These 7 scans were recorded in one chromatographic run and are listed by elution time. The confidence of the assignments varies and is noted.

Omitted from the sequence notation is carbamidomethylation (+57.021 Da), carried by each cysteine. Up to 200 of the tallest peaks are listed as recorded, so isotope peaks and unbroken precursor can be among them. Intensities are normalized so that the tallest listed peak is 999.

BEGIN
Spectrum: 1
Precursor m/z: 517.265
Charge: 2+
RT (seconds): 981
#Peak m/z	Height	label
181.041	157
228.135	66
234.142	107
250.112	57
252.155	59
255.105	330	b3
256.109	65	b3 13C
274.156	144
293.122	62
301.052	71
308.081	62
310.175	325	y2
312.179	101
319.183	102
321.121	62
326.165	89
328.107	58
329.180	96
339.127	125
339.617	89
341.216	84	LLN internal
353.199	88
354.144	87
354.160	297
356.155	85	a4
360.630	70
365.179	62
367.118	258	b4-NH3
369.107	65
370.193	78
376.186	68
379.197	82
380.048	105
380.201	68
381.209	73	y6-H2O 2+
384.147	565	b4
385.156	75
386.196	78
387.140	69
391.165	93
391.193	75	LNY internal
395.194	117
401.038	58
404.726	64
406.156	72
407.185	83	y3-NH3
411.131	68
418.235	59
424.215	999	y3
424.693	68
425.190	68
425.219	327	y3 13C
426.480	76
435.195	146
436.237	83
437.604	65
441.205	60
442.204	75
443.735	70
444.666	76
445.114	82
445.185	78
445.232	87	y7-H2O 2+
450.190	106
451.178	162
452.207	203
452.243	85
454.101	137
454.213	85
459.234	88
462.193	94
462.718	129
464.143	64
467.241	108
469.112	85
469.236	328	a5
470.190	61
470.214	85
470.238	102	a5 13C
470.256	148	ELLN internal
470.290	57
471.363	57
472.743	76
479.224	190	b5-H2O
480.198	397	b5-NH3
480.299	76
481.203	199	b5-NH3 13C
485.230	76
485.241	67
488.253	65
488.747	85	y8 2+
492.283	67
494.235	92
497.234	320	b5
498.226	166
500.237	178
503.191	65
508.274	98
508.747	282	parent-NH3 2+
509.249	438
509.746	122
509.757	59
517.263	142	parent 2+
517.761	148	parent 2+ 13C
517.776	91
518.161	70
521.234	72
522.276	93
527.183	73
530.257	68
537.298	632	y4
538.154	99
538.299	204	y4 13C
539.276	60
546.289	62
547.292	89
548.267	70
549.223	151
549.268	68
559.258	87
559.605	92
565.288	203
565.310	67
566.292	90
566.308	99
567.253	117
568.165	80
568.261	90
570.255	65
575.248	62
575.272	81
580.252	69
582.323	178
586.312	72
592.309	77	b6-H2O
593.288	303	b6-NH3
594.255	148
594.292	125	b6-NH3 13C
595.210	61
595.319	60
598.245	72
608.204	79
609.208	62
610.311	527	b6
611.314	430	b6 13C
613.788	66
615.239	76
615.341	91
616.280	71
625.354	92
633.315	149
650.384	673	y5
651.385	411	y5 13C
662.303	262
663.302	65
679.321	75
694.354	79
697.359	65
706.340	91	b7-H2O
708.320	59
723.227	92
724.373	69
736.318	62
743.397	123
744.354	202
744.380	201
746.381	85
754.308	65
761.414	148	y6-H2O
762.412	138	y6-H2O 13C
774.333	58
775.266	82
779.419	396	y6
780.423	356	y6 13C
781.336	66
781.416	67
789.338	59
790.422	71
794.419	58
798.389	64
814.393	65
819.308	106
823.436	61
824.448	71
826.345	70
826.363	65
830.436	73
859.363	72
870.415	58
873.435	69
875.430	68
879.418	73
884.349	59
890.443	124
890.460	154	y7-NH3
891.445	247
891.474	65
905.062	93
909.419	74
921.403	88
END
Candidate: GS[Dehydrated]QELLNYK
How sure: moderate
Other possibilities: GSQE[Dehydrated]LLNYK (very low)

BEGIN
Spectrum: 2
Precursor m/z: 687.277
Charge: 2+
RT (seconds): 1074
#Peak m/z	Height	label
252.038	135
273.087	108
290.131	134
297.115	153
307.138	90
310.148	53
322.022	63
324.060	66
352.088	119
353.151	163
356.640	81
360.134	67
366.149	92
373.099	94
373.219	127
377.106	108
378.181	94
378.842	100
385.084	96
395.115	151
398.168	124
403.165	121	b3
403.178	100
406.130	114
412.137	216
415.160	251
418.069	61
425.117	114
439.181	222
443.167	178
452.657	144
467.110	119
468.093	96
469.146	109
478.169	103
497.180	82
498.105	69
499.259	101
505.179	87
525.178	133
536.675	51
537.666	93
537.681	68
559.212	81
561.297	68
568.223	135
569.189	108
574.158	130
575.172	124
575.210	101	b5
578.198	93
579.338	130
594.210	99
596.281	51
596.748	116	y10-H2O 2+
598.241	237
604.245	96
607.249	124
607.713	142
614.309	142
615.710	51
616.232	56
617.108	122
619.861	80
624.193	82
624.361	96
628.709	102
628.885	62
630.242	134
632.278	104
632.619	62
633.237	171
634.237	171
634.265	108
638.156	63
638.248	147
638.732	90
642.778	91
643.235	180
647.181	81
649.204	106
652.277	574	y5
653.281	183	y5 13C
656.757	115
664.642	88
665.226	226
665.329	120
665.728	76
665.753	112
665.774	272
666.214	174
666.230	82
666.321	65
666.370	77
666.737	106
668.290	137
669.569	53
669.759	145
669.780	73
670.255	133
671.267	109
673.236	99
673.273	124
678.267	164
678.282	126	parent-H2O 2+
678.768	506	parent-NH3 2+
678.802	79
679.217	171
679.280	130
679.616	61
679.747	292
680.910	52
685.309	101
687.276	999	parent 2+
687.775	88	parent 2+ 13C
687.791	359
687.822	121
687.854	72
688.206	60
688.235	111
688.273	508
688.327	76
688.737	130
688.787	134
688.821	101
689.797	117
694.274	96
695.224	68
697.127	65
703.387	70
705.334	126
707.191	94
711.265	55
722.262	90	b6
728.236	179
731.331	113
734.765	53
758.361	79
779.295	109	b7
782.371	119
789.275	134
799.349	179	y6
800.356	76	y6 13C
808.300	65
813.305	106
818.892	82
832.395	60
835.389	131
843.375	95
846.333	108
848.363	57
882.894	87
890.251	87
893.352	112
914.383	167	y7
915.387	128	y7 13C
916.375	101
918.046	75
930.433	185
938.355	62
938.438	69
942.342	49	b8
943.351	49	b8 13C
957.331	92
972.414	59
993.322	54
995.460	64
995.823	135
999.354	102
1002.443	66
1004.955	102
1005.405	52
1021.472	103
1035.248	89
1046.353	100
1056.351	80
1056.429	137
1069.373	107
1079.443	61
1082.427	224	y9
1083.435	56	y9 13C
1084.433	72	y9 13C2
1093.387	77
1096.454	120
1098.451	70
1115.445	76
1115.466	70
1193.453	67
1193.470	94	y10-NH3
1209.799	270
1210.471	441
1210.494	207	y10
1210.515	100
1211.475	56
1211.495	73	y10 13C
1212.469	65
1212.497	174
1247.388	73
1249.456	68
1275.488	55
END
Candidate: YQQ[Ammonia-loss]GDFGYCPR
How sure: low
Other possibilities: YQ[Ammonia-loss]QGDFGYCPR (very low)

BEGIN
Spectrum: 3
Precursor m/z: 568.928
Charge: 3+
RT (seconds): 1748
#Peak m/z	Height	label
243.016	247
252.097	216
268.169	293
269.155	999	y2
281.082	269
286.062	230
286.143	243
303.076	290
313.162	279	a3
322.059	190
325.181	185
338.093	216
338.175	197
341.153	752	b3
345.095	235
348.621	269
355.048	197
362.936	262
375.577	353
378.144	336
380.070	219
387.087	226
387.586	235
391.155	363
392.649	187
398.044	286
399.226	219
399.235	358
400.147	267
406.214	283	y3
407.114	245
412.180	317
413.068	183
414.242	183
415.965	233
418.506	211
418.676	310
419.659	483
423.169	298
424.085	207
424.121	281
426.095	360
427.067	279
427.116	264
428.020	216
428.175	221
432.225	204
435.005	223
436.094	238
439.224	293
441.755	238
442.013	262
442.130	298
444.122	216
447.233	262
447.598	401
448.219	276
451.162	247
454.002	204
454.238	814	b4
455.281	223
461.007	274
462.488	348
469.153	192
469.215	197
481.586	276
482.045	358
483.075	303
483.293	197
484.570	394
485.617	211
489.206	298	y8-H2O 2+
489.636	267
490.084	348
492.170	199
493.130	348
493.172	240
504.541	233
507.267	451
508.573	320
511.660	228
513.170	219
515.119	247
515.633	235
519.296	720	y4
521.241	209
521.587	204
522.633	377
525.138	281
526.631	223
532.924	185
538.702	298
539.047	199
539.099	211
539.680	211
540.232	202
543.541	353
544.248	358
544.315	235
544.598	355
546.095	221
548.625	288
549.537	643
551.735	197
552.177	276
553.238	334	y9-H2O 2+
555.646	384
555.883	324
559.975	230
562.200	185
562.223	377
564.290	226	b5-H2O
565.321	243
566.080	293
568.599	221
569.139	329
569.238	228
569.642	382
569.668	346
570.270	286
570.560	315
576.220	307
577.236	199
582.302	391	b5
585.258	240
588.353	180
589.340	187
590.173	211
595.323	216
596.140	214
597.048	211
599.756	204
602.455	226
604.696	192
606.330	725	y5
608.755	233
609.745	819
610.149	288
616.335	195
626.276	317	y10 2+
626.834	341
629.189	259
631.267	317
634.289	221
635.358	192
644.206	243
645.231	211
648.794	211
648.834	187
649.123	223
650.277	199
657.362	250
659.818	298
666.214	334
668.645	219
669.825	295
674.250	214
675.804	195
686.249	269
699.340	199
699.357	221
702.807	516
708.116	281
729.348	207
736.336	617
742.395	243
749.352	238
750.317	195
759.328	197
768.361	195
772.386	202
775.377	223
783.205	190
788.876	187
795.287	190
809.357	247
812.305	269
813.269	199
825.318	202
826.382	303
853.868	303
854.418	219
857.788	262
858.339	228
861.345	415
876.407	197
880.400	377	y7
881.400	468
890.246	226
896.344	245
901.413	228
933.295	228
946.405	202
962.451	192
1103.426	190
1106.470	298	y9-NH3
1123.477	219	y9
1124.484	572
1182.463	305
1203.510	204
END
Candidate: GPWLQQDNCSLHHL
How sure: high
Bonds covered: 8 of 13
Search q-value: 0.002
Termini: one end was not made by the enzyme
Residues whose order the peaks leave open: G1-W3, Q6-D7, N8-C9, H13-L14

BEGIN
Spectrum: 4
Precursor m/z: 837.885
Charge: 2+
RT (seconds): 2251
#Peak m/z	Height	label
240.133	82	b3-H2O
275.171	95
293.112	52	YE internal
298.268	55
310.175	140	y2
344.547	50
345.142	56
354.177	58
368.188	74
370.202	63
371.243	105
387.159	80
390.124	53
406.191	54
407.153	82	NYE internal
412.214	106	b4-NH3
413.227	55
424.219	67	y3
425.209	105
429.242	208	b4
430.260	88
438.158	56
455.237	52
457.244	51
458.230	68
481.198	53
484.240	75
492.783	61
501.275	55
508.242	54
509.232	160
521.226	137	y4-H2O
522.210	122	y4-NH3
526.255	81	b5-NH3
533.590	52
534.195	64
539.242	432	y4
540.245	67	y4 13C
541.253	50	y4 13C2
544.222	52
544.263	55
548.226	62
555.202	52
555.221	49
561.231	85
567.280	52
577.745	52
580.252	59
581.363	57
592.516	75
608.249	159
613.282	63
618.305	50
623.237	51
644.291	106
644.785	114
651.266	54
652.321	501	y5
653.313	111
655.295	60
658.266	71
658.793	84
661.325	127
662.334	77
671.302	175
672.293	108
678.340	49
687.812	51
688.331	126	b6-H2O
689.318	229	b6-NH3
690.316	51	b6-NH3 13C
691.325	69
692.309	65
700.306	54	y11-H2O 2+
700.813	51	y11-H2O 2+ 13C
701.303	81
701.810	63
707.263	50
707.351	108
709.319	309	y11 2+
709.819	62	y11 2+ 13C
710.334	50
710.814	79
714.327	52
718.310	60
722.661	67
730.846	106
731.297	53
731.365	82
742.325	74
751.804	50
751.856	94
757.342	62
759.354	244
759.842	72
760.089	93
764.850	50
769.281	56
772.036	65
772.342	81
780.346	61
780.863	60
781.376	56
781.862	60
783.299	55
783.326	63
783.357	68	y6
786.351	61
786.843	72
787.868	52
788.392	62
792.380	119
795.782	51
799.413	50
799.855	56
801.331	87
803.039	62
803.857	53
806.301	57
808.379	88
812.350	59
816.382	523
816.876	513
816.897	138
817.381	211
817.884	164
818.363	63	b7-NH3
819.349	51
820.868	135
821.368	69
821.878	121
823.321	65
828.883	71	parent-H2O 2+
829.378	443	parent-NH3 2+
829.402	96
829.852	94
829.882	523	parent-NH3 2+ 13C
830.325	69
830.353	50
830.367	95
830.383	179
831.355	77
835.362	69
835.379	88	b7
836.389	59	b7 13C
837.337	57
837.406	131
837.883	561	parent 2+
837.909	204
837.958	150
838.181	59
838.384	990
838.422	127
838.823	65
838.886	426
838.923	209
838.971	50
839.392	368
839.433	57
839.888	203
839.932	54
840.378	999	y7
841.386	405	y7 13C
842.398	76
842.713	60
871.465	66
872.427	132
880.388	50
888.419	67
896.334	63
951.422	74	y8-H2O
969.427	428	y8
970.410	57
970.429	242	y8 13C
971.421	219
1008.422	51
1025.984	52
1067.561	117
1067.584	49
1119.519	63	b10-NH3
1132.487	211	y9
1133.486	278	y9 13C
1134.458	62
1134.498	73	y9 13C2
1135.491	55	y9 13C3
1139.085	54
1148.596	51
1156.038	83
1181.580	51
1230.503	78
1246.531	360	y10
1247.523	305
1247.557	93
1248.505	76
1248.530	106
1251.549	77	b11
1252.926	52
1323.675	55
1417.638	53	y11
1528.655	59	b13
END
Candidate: ASVK[Carbamyl]NYEGMIDNYK
How sure: high
Bonds covered: 11 of 13
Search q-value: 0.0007
Residues whose order the peaks leave open: A1-V3

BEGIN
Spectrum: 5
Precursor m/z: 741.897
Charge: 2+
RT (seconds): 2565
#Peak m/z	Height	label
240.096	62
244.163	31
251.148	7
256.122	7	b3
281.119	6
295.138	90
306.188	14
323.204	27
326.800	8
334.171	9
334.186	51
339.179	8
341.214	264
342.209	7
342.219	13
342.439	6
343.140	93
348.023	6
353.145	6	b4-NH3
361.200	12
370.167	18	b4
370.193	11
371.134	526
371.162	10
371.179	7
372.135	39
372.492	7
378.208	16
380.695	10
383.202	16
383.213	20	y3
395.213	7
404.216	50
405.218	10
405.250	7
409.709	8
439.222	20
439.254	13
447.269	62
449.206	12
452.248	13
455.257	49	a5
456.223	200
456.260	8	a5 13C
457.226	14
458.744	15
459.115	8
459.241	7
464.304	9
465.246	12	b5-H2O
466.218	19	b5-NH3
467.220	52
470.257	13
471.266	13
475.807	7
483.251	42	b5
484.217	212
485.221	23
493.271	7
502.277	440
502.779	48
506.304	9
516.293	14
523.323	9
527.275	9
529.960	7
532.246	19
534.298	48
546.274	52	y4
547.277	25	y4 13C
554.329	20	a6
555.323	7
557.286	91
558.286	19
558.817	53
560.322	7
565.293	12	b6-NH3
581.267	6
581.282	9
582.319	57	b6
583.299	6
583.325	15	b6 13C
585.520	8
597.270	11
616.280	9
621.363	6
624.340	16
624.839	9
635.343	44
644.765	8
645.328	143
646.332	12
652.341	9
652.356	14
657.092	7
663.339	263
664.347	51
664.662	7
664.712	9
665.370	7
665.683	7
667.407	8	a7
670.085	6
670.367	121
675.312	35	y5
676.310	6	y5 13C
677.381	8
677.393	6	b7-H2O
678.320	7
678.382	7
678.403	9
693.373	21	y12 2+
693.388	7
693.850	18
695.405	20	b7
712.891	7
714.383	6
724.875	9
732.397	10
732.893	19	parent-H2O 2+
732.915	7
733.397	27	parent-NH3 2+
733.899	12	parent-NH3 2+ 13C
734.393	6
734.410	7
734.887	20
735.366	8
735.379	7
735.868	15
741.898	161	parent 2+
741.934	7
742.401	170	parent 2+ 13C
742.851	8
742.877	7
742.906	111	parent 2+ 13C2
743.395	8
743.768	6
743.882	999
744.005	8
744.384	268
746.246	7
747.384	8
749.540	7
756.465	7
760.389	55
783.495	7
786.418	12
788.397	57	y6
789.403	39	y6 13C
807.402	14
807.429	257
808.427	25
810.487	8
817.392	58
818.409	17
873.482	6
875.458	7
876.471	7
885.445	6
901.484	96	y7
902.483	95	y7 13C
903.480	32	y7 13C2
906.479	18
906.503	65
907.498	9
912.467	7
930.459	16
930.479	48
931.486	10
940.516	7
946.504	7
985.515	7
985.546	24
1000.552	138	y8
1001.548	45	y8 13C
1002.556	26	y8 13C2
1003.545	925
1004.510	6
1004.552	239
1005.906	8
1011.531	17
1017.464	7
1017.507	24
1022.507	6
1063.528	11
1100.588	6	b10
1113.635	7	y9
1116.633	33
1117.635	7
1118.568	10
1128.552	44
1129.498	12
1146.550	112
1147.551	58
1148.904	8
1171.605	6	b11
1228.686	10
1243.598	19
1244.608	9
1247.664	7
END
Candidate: PGTNIVILEYAHR
How sure: high
Bonds covered: 10 of 12
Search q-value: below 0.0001
Termini: one end was not made by the enzyme
Residues whose order the peaks leave open: G2-T3, H12-R13

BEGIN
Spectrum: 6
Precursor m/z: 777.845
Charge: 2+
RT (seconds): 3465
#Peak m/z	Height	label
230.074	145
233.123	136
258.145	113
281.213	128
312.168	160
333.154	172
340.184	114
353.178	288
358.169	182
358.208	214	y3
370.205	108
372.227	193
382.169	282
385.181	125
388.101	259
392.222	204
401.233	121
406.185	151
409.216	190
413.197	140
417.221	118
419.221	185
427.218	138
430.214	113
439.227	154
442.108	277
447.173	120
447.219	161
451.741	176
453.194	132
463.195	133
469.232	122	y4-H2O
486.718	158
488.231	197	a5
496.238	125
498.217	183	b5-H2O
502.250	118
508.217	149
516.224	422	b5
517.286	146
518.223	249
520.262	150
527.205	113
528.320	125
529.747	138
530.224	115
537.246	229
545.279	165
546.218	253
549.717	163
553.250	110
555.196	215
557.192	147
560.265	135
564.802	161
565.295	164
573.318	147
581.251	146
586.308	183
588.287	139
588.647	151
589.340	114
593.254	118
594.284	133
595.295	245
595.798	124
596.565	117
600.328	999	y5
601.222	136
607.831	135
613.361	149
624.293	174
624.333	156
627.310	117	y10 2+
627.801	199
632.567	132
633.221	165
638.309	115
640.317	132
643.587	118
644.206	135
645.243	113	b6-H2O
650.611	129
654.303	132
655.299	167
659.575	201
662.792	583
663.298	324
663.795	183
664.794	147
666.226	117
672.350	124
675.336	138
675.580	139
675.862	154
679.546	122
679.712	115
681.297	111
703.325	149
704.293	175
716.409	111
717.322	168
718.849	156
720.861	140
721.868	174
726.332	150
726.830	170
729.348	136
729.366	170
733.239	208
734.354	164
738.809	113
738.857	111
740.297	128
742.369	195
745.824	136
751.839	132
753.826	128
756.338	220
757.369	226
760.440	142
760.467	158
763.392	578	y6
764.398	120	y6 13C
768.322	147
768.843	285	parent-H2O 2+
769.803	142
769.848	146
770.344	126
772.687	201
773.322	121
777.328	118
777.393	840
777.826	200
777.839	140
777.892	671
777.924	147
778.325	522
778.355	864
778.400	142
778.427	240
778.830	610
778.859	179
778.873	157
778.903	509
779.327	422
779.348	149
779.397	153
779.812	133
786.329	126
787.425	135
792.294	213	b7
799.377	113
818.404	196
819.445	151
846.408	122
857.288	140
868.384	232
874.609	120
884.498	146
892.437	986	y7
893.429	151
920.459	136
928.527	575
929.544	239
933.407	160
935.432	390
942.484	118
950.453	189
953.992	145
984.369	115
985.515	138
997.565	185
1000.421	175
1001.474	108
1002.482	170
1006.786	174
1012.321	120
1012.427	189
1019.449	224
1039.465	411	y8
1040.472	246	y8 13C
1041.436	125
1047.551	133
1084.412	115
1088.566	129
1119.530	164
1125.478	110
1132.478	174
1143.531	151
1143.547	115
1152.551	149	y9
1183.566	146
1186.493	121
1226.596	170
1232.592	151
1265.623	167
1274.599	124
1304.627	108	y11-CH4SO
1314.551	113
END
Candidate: GEDTLM[Oxidation]EYLENPK
How sure: very high
Bonds covered: 7 of 12
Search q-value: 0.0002
Termini: one end was not made by the enzyme
Residues whose order the peaks leave open: G1-D3, L9-E10, N11-K13

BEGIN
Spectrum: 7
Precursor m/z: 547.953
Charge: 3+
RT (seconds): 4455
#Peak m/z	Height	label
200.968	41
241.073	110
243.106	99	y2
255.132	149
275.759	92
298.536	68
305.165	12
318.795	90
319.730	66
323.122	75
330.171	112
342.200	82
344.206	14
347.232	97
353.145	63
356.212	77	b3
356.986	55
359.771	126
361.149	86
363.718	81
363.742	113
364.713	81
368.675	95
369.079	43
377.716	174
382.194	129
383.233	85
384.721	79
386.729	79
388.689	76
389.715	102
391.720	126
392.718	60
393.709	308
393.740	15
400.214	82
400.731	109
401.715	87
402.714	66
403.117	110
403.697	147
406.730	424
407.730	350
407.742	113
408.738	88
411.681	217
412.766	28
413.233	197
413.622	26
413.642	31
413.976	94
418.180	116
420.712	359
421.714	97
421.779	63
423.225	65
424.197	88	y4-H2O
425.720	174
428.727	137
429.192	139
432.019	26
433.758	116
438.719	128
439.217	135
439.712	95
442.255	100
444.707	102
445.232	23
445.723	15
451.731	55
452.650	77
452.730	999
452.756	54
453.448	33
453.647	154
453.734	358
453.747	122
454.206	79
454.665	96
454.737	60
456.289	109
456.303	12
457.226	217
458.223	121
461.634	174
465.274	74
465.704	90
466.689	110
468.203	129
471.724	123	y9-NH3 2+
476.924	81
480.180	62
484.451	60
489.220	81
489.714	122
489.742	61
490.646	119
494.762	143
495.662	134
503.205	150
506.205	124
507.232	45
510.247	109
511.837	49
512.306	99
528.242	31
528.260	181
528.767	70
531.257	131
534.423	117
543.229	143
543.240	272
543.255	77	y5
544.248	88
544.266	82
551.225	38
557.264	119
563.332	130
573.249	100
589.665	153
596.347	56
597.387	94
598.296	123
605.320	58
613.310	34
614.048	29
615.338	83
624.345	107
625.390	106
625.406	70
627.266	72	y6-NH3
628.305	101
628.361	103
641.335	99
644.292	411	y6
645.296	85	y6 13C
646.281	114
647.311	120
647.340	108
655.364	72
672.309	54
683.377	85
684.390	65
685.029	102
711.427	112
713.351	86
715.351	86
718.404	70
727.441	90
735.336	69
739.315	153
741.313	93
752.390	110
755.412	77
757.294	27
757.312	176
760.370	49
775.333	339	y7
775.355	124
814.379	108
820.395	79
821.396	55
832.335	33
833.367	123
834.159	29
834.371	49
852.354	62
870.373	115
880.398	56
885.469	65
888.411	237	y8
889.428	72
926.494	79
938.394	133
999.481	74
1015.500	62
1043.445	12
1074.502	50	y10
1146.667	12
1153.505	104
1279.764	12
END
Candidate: IIEVIDAIMTTAQSH
How sure: low

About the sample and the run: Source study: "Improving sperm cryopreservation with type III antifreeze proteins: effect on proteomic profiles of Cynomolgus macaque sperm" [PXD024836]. The sample: organism: Macaca fascicularis; material: sperm. Proteins were cut into peptides with trypsin. Data were collected on timsTOF Pro.